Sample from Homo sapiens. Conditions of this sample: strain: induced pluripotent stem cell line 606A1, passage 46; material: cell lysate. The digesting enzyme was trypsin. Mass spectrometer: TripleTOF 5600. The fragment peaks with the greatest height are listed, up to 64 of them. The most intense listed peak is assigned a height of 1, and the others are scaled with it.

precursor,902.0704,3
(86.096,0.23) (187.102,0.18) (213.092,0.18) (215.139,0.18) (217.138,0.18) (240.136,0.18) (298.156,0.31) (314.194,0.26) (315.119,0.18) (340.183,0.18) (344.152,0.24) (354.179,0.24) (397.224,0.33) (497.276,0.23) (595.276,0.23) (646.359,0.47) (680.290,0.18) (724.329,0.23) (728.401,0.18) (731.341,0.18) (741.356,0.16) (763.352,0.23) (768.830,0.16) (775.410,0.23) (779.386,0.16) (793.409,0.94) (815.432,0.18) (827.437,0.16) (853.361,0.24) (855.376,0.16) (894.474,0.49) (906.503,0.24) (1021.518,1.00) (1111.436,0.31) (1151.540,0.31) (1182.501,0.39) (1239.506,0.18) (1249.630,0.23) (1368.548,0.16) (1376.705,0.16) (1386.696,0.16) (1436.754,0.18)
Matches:
  (-17.03)-QPEKEEEEEAGESVEDIFSEVVGR (99%)
Modifications: cyclisation to pyroglutamate on the N-terminus; Monoisotopic mass: 2703.2035 Da; Intensity explained: 48%; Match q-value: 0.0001; Stretches of unproven order: Q1-E5, V14-E15, S19-R24
Fragment ions: 86.096 = imm. L/I, 595.276 = b5, 646.359 = y6, 724.329 = b6, 768.830 = b14-H2O++, 775.410 = y7-H2O, 793.409 = y7, 853.361 = b7, 906.503 = y8, 1021.518 = y9, 1111.436 = b9, 1182.501 = b10, 1239.506 = b11, 1249.630 = y11, 1368.548 = b12